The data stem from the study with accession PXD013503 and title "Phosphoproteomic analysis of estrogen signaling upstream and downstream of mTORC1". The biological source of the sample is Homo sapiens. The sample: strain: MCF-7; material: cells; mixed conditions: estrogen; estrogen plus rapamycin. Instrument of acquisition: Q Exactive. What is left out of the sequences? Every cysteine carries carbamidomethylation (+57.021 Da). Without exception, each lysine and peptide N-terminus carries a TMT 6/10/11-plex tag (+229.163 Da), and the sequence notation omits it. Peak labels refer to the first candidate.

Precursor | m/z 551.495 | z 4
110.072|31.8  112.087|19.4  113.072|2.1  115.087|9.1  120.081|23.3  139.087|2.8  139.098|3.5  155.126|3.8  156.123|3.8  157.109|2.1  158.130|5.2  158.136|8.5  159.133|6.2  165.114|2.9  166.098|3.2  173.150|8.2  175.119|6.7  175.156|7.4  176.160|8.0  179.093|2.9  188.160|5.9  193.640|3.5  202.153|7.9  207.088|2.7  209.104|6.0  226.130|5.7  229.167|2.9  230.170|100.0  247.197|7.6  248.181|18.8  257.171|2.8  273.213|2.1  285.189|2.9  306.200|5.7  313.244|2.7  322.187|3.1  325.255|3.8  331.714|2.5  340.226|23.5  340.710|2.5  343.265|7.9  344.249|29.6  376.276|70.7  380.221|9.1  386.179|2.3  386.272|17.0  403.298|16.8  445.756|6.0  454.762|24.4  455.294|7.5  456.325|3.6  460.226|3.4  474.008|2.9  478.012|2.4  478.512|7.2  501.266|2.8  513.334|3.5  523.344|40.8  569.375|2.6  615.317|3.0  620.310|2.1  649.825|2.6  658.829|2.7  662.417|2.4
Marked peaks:
- immonium H, 110.072
- immonium R-NH3, 112.087
- immonium F, 120.081
- b1²⁺, 193.640
- intact tag, 230.170
- b3-H3PO4²⁺, 306.200
- y3-NH3²⁺, 331.714
- y3²⁺, 340.226
- y1, 376.276
- int(NDR), 386.179
- b1, 386.272
- y5-H2O²⁺, 445.756
- y5²⁺, 454.762
- b2-H3PO4, 455.294
- y2, 523.344
- y8-H3PO4²⁺, 615.317
- y3-NH3, 662.417
Call: RS[+79.9663]RS[+79.9663]HS[+79.9663]DNDRFK, probability 99%
PTMs: phosphorylation on S2, phosphorylation on S4 and phosphorylation on S6; Monoisotopic mass: 2201.9539 Da; Share of listed intensity explained: 59%; Bonds covered: 5 of 11; Protein match: Serine/arginine-rich splicing factor 10 (SRSF10, O75494); Residues: 155-166; Precursor neutral mass: 2201.951 Da; Order not fixed by the main ion series: S2-D7, N8-D9